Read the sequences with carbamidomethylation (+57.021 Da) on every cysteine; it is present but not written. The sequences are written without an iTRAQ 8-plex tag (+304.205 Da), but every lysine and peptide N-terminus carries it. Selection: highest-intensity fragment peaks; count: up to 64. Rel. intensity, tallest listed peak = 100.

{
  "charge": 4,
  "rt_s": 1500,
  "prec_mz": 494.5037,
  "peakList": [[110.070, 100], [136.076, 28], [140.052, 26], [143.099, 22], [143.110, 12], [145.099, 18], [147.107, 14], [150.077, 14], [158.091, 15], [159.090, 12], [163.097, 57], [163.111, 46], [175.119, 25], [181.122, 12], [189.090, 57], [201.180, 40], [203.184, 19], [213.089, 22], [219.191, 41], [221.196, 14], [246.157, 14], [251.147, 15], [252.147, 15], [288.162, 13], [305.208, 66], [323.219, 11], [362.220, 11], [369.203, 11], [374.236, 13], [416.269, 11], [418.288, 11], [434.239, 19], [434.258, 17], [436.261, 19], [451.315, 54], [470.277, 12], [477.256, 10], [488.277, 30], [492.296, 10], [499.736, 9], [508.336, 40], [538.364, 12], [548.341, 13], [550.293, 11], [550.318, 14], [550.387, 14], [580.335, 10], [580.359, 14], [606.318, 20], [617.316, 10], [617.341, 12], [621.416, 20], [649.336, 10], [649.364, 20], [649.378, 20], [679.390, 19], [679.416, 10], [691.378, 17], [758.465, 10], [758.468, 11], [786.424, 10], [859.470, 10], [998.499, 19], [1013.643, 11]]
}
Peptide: MNVHPDVNFEELAR [very strong, 99%]
Chemical formula: C79[13C]7H135N24[15N]O26S
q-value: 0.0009
Fragment annotation:
  175.12 y1
  246.16 y2
  488.28 y4
  617.32 y5
  436.26 b1
  550.29 b2
  649.36 b3
  786.42 b4
  998.50 b6
  606.32 b8²⁺
  158.09 y1-NH3
  470.28 y4-H2O
  110.07 Imm-H

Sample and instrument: Organism of origin: Arachis hypogaea. The sample: run type: fraction series; material: shell; extract: high-pH reversed-phase peptide fraction; itraq channels: mixed treatment conditions. Protease used: trypsin. These spectra were measured on TripleTOF 5600.